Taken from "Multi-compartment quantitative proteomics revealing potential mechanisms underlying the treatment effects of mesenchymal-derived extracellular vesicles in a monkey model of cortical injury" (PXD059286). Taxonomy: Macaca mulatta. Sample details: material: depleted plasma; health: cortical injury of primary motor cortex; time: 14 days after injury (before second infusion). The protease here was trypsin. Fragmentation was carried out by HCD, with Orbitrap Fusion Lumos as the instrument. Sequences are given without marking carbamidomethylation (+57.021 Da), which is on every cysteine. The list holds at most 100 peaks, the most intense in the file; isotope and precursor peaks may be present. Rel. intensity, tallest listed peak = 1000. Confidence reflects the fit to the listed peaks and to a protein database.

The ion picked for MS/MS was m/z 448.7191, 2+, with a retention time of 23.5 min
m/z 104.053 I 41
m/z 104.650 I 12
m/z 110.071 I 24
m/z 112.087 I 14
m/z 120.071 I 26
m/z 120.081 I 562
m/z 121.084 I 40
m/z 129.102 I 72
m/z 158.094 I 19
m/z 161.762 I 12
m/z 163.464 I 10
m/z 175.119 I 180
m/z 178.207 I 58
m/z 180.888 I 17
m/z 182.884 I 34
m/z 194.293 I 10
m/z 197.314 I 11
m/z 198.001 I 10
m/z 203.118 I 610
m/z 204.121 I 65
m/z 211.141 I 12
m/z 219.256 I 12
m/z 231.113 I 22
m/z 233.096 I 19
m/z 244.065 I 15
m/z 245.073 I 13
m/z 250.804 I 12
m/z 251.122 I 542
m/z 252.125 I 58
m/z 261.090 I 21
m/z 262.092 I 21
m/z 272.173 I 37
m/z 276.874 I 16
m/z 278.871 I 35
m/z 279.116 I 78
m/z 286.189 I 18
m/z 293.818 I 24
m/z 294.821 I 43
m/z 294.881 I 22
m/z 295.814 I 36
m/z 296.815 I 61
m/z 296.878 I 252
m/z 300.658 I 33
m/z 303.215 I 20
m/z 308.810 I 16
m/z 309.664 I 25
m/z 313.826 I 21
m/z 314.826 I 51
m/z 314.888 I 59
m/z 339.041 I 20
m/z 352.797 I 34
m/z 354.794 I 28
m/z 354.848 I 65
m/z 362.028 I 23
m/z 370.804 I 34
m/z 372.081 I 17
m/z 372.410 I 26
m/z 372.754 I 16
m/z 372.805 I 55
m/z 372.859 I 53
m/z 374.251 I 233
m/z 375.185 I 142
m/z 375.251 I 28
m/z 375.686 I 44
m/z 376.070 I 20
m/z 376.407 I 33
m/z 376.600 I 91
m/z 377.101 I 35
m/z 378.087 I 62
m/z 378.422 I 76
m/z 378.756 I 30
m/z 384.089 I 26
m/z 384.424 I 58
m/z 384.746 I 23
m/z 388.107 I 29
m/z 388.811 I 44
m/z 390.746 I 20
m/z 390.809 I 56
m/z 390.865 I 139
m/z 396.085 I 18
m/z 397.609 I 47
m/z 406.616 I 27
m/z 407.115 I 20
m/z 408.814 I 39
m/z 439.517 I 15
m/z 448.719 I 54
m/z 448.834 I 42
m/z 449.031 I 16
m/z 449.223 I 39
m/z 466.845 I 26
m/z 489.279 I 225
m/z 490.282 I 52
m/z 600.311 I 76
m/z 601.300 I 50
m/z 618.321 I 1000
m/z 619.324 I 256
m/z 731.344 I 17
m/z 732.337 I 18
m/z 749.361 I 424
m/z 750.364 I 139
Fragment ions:
- 175.119: y1 +R
- 303.215: y2 +K
- 374.251: y3 +A
- 489.279: y4 +D
- 618.321: y5 +E
- 309.664: y5(2+)
- 749.361: y6 +M
- 375.185: y6(2+)
- 279.116: b2 +FM
- 158.094: y1-NH3
- 286.189: y2-NH3
- 600.311: y5-H2O
- 601.300: y5-NH3
- 300.658: y5-H2O(2+)
- 731.344: y6-H2O
- 732.337: y6-NH3
- 251.122: a2
- 448.719: prec(2+)
- 233.096: int(ME-CO)
- 261.090: int(ME)
- 104.053: immonium M
- 112.087: immonium R-NH3
- 120.081: immonium F
- 121.084: immonium F+i
- 252.125: a2+i
- 375.686: y6(2+)+i
- 449.223: prec(2+)+i
- 490.282: y4+i
- 619.324: y5+i
- 750.364: y6+i
What it could be:
#1 FMEDAKR, probability 99%
Modified residues: none | Monoisotopic mass: 895.4222 Da | Matched intensity: 59% | Bond coverage: 6 of 6 | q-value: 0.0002 | Measured neutral mass: 895.424 Da | Order not shown by the fragments: none